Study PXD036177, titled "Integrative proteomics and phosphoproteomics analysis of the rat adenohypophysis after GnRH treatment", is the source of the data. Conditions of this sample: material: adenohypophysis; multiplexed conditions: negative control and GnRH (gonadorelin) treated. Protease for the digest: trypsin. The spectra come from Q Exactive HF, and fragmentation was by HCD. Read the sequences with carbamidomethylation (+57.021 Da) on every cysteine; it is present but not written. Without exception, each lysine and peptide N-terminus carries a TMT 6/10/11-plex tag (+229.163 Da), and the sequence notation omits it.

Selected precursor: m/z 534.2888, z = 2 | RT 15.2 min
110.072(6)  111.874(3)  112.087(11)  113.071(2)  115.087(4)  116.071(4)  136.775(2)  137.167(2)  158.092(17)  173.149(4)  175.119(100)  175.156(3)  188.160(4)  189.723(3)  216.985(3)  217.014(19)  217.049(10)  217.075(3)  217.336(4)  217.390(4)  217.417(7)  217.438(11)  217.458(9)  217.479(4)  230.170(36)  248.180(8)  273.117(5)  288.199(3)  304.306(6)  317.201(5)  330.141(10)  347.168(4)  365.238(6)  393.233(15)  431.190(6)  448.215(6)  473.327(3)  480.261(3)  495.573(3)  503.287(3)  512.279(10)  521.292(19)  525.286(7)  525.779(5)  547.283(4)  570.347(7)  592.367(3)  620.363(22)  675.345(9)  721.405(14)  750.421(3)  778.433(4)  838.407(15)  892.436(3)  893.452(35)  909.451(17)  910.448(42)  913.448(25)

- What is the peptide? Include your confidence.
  {"YQVTGDR": "99%"}

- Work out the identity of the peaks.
  112.087 Imm-R-NH3; 158.092 y1-NH3+; 175.119 y1+; 230.170 cleaved tag; 273.117 y2-NH3+; 330.141 y3-NH3+; 347.168 y3+; 365.238 a1+; 393.233 b1+; 431.190 y4-NH3+; 448.215 y4+; 503.287 b2-H2O+; 521.292 b2+; 525.286 precursor-H2O++; 525.779 precursor-NH3++; 547.283 y5+; 592.367 a3+; 620.363 b3+; 675.345 y6+; 721.405 b4+; 778.433 b5+; 893.452 b6+